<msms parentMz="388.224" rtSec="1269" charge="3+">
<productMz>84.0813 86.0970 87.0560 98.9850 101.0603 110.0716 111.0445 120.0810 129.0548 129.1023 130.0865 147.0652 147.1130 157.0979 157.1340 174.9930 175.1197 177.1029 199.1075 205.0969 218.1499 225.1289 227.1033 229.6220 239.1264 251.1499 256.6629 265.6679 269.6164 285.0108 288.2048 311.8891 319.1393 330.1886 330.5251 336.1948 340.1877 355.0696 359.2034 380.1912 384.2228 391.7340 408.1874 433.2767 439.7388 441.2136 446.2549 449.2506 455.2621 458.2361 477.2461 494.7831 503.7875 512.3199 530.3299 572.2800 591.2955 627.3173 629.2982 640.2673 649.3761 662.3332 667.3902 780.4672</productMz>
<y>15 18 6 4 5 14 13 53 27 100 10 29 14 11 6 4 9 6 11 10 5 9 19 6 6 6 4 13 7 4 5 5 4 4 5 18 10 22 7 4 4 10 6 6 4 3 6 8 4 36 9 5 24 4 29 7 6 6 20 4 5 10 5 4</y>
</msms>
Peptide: GVPELHPSKAK
Chance of being right: 99%
Other contenders: none in contention
Formula: C52H87N15O15; Calculated mass: 1161.6506 Da; Matched intensity: 45%; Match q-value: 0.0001; Observed mass: 1161.650 Da
Fragment annotation: imm K-17 = 84.0813; imm L/I = 86.0970; imm H = 110.0716; a(2) = 129.1023; y(1)-17 = 130.0865; y(1) = 147.1130; b(2) = 157.0979; y(2) = 218.1499; y(5)-18^2+ = 256.6629; y(5)^2+ = 265.6679; y(9)^3+ = 336.1948; PEL internal = 340.1877; ELH internal = 380.1912; PSKA internal = 384.2228; y(4) = 433.2767; y(8)-18^2+ = 446.2549; y(8)^2+ = 455.2621; PELH internal = 477.2461; y(9)-18^2+ = 494.7831; y(9)^2+ = 503.7875; y(5)-18 = 512.3199; y(5) = 530.3299; y(6)-18 = 649.3761; y(6) = 667.3902; y(7) = 780.4672
Probable co-eluting peptide: FGNPGER [z=2] - y(1) = 175.1197; b(2) = 205.0969; b(3) = 319.1393; y(4) = 458.2361; y(5) = 572.2800; y(6) = 629.2982

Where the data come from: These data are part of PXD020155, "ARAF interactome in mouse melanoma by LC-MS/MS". Sample origin: Mus musculus. Sample conditions: strain: NRAS-mutated mouse melanoma cells; material: cultured melanoma cells; medium: HAM F-12 with 10% fetal bovine serum; extract: anti-ARAF immunoprecipitation, on-bead tryptic digest. enzyme=trypsin. MS instrument: Q Exactive HF-X | fragmentation: HCD.